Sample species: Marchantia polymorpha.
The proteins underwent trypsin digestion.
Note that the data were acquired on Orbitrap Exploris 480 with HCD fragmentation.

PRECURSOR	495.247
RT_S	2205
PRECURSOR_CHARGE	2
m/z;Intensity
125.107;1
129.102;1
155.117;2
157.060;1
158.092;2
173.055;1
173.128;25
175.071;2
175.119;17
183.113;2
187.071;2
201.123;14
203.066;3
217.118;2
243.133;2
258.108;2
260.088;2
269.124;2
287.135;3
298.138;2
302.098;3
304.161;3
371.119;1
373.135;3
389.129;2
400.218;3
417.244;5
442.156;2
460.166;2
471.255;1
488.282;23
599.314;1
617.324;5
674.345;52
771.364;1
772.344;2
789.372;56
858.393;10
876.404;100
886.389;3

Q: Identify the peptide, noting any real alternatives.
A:
1. ISDGEALER (prob. 99%)

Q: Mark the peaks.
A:
158.092: y1-NH3
173.055: int. DG
173.128: a2
175.071: int. SD-CO
175.119: y1
183.113: b2-H2O
187.071: int. GE
201.123: b2
203.066: int. SD
243.133: int. LE
258.108: int. GEA
260.088: int. SDG
287.135: y2-NH3
298.138: b3-H2O
302.098: int. DGE
304.161: y2
373.135: int. DGEA
389.129: int. SDGE
400.218: y3-NH3
417.244: y3
471.255: y4-NH3
488.282: y4
599.314: y5-H2O
617.324: y5
674.345: y6
771.364: y7-H2O
772.344: y7-NH3
789.372: y7
858.393: y8-H2O
876.404: y8

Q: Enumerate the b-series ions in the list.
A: b2.

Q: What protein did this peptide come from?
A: Uncharacterized protein (AXG93_2294s1090, A0A176WFB3), residues 120 to 128.